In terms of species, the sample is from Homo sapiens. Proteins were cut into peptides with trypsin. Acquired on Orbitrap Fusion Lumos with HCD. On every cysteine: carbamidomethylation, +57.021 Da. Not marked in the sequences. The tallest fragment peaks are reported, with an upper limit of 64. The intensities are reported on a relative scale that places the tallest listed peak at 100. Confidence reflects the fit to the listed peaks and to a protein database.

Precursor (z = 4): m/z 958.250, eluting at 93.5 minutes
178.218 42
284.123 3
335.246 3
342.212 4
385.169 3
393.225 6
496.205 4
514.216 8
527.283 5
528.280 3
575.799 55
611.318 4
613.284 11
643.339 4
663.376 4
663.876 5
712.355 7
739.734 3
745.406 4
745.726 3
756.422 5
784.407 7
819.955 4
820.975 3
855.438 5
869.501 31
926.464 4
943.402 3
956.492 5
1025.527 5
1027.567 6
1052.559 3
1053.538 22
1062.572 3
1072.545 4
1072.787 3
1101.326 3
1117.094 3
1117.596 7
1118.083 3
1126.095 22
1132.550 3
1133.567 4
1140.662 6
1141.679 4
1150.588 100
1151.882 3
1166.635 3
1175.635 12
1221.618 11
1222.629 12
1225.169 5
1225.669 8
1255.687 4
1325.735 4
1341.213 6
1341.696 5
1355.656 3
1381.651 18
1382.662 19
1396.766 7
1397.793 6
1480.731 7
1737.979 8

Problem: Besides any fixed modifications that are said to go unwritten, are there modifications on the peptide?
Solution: Yes, it is modified: a diglycine remnant of ubiquitin on K15.

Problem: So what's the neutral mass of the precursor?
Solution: That works out to 3828.971 Da: (m/z − 1.00728) × 4.

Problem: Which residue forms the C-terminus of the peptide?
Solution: Residue: arginine (R).

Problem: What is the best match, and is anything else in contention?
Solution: KQSLGELIGTLNAAK[GG]VPADTEVVCAPPTAYIDFAR [secure]

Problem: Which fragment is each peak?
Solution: 393.225 = y3 | 784.407 = y6 | 855.438 = y7 | 956.492 = y8 | 1053.538 = y9 | 1150.588 = y10 | 575.799 = y10 2+ | 1221.618 = y11 | 611.318 = y11 2+ | 1381.651 = y12 | 1480.731 = y13 | 1025.527 = y28 3+ | 643.339 = b6 | 756.422 = b7 | 869.501 = b8 | 1027.567 = b10 | 1140.662 = b11 | 1325.735 = b13 | 663.376 = b13 2+ | 1396.766 = b14 | 819.955 = b15 2+ | 1737.979 = b16 | 1126.095 = b21 2+ | 1175.635 = b22 2+ | 1225.169 = b23 2+ | 1133.567 = y10-NH3 | 1052.559 = b20-H2O 2+ | 1117.094 = b21-H2O 2+ | 1117.596 = b21-NH3 2+ | 1166.635 = b22-H2O 2+ | 284.123 = int PAD | 342.212 = int K[GG]V | 385.169 = int PADT | 514.216 = int PADTE | 613.284 = int PADTEV | 663.876 = b13 2+ isotope | 1222.629 = y11 isotope | 1225.669 = b23 2+ isotope | 1382.662 = y12 isotope